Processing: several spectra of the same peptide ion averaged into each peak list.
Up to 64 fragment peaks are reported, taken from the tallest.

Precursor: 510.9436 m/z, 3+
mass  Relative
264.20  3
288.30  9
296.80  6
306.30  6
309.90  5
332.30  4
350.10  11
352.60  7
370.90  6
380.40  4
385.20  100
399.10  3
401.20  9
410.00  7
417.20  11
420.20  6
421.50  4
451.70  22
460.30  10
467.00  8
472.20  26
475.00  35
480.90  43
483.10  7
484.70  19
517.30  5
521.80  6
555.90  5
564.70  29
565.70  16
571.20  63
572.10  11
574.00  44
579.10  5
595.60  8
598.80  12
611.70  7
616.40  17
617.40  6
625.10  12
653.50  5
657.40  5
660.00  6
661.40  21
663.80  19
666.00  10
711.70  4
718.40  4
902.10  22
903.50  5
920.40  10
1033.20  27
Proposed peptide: ADVDAVFDSIIPLR, probability 99%
Mods: none
Calculated monoisotopic mass: 1529.8090 Da
Intensity explained: 52%
Cleavages seen: 9 of 13
Protein: Cleavage factor two protein 2 (cft2, O74740)
Position in protein: 103-116
Protein's organism: Schizosaccharomyces pombe
Ions assigned: y2 288.30; y3 385.20; y5²⁺ 306.30; y8²⁺ 480.90; b4 401.20; b5 472.20; b6 571.20; b7 718.40; b8²⁺ 417.20; b9 920.40; b10²⁺ 517.30; b11²⁺ 574.00; b9-H2O²⁺ 451.70; b11-H2O²⁺ 564.70; b6 isotope 572.10

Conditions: This sample is of Schizosaccharomyces pombe origin. Spectra were acquired by CID fragmentation. Expect fragment mass errors of up to 0.5 m/z.